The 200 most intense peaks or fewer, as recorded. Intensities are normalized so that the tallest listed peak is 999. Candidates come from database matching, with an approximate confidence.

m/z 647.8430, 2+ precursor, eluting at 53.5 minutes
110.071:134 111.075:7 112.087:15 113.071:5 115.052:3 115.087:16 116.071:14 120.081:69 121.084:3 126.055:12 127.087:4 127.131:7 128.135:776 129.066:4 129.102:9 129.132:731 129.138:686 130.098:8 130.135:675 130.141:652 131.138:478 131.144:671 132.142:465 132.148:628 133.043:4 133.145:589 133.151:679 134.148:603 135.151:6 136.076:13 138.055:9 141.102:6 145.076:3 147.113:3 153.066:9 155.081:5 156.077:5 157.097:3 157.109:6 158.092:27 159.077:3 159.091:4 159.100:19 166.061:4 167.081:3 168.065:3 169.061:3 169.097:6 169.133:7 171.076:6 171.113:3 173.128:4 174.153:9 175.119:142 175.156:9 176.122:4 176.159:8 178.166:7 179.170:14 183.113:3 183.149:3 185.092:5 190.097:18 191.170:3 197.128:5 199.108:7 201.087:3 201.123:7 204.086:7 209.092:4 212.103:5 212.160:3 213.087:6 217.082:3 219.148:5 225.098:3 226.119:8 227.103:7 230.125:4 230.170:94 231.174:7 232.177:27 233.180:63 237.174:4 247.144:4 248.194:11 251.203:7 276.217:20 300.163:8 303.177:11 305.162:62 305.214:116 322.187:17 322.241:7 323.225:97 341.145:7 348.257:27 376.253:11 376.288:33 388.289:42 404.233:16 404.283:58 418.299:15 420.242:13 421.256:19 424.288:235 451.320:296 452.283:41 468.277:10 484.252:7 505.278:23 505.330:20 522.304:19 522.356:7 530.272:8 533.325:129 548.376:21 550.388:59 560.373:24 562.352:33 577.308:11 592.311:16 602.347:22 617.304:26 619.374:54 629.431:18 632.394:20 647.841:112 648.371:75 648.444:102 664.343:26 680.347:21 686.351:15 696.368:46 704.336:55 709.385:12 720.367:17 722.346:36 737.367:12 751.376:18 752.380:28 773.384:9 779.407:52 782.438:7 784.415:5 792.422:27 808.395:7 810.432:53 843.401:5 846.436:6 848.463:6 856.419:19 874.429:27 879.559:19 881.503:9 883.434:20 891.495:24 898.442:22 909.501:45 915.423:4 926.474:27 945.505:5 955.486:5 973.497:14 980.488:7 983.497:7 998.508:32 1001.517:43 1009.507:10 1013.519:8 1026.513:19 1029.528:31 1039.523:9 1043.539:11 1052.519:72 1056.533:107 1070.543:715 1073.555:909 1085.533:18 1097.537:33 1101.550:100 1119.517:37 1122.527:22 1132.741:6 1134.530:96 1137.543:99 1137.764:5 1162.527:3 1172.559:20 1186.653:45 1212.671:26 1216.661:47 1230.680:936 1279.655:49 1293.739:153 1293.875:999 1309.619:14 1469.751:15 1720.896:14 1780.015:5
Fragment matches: 175.119: y1, 322.187: y2, 421.256: y3, 522.304: y4, 696.368: y6, 843.401: y7, 452.283: b1, 686.351: b3, 773.384: b4, 874.429: b5, 973.497: b6, 157.109: y1-H2O, 158.092: y1-NH3, 305.162: y2-NH3, 404.233: y3-NH3, 505.278: y4-NH3, 592.311: y5-NH3, 779.407: y7-CH4SO, 709.385: b4-CH4SO, 810.432: b5-CH4SO, 856.419: b5-H2O, 909.501: b6-CH4SO, 955.486: b6-H2O, 424.288: a1, 846.436: a5, 945.505: a6, 647.841: p 2+, 112.087: imm R-NH3, 120.081: imm F, 305.214: whole tag, 127.131: reporter ion, 128.135: reporter ion, 129.132: reporter ion, 129.138: reporter ion, 130.135: reporter ion, 130.141: reporter ion, 131.138: reporter ion, 131.144: reporter ion, 132.142: reporter ion, 132.148: reporter ion, 133.145: reporter ion, 133.151: reporter ion, 134.148: reporter ion, 135.151: reporter ion, 121.084: imm F isotope, 176.122: y1 isotope
Top candidate: [TMTpro]-FM[Oxidation]SSTVFR
Confidence: probable
Monoisotopic mass: 1293.6712 Da; Explained intensity: 56%; Protein's organism: Rattus norvegicus; Observed mass: 1293.671 Da

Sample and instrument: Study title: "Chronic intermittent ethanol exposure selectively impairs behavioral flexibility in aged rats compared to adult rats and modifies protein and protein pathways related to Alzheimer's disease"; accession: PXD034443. The specimen is from Rattus norvegicus. Conditions of this sample: material: hippocampus; time: aged (70 weeks old at start); tmt mix: ethanol gavage and water gavage rats; fraction: 11. The proteins were cleaved with trypsin. Acquisition instrument: Q Exactive HF.